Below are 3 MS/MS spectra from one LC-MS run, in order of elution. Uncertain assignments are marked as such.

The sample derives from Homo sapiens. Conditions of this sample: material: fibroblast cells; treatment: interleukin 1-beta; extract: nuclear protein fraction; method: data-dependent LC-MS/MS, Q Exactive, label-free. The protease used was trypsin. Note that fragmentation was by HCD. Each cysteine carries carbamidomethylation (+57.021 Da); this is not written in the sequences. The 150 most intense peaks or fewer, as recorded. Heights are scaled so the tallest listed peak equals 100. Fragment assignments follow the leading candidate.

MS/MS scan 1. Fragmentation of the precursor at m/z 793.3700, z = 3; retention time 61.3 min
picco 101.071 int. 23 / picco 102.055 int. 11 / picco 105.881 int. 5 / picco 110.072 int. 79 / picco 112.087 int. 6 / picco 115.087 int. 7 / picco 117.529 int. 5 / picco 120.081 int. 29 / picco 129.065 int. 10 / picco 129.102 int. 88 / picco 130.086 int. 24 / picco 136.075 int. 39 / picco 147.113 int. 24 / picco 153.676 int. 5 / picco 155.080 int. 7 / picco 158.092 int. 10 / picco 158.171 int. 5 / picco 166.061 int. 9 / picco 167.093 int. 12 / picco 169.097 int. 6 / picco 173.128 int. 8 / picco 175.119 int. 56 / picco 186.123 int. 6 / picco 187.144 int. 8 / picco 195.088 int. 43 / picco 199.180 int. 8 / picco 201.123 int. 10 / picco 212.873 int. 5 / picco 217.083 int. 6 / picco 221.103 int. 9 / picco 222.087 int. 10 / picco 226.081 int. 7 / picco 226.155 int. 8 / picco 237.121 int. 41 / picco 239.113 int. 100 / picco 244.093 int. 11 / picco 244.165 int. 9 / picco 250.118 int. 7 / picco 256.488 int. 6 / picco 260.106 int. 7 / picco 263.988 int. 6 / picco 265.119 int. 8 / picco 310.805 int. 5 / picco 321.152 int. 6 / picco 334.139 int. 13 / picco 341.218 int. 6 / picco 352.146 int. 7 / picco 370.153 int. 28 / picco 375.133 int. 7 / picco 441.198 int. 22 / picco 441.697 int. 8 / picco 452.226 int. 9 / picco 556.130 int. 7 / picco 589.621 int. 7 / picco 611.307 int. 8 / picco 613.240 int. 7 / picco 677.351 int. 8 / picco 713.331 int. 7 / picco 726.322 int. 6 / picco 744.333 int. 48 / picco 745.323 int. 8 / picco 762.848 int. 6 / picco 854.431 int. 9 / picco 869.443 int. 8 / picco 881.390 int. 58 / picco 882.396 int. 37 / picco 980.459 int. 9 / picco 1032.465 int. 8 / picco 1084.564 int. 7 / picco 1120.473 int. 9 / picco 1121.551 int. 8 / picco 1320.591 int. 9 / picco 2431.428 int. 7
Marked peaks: y1 +R at 175.119, y3 +NY at 452.226, y5 +YE at 744.333, y6 +H at 881.390, y6^2+ at 441.198, y7 +V at 980.459, b2 +TH at 239.113, b3 +M at 370.153, b5 +QD at 613.240, b6 +L at 726.322, y1-NH3 at 158.092, y2-NH3 at 321.152, b2-H2O at 221.103, b3-H2O at 352.146, int(VT-CO) at 173.128, int(VT) at 201.123, int(QD) at 244.093, int(MQ) at 260.106, int(MQD) at 375.133, imm(Q) at 101.071, imm(E) at 102.055, imm(H) at 110.072, imm(R-NH3) at 112.087, imm(Y) at 136.075, y6^2+ 13C at 441.697, y6 13C at 882.396
Likeliest peptide: THMQDLKDVTNNVHYENYR with an M+1 precursor
Estimated confidence: possible, 45%
Runners-up: THMQDLKDVTNN[+0.9840]VHYENYR (unlikely, 25%); THMQDLKDVTN[+0.9840]NVHYENYR (unlikely, 15%)

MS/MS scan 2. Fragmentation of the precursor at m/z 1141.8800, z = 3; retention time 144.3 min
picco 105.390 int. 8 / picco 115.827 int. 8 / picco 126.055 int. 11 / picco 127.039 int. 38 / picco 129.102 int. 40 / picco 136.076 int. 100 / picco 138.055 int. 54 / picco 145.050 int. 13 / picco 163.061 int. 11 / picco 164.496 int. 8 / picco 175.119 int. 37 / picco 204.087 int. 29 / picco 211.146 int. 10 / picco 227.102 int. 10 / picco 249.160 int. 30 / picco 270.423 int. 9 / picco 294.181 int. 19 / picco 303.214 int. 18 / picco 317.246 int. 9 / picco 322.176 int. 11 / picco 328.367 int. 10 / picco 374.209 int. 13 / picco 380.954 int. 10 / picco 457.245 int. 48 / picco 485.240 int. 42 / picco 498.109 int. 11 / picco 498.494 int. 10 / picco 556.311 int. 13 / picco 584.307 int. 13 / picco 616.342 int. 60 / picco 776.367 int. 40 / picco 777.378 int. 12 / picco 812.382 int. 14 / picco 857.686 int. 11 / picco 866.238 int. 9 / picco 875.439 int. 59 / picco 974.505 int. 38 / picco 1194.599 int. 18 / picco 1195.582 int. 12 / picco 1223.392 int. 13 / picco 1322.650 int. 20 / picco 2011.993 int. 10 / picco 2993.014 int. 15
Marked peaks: y1 +R at 175.119, y2 +K at 303.214, y5 +PSE at 616.342, y6 +C at 776.367, y7 +V at 875.439, y8 +V at 974.505, y10 +GY at 1194.599, y11 +Q at 1322.650, b2 +EP at 227.102, b3-H2O at 322.176, b4-H2O at 485.240, b5-H2O at 584.307, int(PLY) at 374.209, imm(Y) at 136.076
Likeliest peptide: EPLYVGVDDDKANATVDGLEQGYVVCPSEKR
Estimated confidence: probable, 90%
Bond coverage: 9 of 30
Stretches of unproven order: E1-P2, L3-E20, G22-Y23, P27-E29

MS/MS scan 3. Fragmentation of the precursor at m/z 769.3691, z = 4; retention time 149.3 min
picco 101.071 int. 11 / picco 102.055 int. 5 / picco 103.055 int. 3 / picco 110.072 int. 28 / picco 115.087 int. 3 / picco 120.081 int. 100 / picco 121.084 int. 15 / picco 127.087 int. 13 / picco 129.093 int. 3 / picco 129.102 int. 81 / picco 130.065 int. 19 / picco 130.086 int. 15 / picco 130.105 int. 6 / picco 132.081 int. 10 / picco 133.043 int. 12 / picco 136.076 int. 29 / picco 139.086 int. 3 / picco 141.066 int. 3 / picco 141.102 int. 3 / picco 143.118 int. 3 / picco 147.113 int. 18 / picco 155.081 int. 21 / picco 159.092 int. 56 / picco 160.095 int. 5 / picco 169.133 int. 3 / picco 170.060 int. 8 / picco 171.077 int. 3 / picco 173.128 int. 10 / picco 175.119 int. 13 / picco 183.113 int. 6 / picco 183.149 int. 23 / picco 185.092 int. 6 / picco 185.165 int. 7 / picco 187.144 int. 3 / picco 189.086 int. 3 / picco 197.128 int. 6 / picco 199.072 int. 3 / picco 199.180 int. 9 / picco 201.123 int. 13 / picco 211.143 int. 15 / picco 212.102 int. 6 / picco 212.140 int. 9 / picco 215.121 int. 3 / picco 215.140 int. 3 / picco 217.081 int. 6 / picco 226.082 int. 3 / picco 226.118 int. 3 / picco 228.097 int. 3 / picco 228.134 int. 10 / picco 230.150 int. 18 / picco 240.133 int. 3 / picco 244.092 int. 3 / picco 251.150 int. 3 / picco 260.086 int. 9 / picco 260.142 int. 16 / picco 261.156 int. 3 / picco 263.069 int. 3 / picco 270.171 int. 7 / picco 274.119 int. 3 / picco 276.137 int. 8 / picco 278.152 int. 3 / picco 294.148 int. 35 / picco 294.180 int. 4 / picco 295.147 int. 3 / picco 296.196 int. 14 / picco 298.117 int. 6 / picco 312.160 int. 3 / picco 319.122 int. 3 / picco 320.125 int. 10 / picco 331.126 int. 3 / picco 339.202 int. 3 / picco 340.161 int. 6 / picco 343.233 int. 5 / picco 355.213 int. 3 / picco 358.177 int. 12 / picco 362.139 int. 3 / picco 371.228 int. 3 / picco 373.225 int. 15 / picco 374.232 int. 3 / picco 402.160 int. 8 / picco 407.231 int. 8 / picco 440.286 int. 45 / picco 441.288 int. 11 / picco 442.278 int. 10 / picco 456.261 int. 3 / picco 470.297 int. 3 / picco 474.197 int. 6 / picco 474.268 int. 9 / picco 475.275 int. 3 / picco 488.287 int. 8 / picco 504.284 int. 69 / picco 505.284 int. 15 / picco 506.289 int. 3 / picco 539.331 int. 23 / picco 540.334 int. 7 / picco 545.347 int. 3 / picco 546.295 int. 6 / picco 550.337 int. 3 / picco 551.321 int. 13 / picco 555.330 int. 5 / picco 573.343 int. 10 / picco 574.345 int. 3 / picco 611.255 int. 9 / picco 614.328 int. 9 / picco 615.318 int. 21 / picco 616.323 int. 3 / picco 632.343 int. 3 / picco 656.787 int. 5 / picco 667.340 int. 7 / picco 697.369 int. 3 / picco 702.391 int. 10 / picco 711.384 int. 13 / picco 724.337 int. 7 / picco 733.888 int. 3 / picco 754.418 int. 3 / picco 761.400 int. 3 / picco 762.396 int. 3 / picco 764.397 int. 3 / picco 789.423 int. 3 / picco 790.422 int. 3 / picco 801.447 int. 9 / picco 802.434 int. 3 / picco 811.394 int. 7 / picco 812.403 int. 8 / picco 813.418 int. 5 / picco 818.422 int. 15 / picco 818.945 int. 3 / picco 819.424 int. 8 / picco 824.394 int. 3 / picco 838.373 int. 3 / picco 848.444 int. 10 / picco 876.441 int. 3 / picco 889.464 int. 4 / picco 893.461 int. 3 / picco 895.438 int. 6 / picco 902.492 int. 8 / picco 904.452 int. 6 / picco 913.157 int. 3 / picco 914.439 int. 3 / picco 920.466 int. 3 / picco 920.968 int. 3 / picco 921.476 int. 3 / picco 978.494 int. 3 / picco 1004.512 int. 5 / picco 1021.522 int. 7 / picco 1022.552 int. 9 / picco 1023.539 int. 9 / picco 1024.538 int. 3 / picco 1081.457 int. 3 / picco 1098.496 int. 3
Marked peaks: y1 +K at 147.113, y2 +M[+15.9949] at 294.148, y3 +I at 407.231, y4 +P at 504.284, y5 +Q at 632.343, y6 +W at 818.422, b2 +MK at 260.142, b3 +L at 373.225, b4 +T at 474.268, b5 +V at 573.343, b7 +ID at 801.447, b8 +T at 902.492, b15^2+ at 813.418, y1-H2O at 129.102, y1-NH3 at 130.086, y2-CH4SO at 230.150, y2-H2O at 276.137, y3-CH4SO at 343.233, y4-CH4SO at 440.286, y5-NH3 at 615.318, y6-CH4SO at 754.418, b3-H2O at 355.213, b4-H2O at 456.261, b5-H2O at 555.330, a5 at 545.347, int(FGD) at 320.125, int(QPI) at 339.202, int(PIM[+15.9949]) at 358.177, int(PGFGD) at 474.197, int(PGFGDH) at 611.255, imm(Q) at 101.071, imm(E) at 102.055, imm(H) at 110.072, imm(F) at 120.081, imm(C(cam)) at 133.043, imm(W) at 159.092, imm(F) 13C at 121.084, y1-H2O 13C at 130.105, imm(W) 13C at 160.095, b3 13C at 374.232, y4-CH4SO 13C at 441.288, b4 13C at 475.275, y4 13C at 505.284, y4 13C2 at 506.289, b5 13C at 574.345, y5-NH3 13C at 616.323, y6 13C at 819.424
Likeliest peptide: MKLTVIDTPGFGDHINNENCWQPIM[+15.9949]K
Estimated confidence: probable, 90%
Bond coverage: 13 of 25
Stretches of unproven order: M1-K2, I6-D7, P9-I15, N16-C20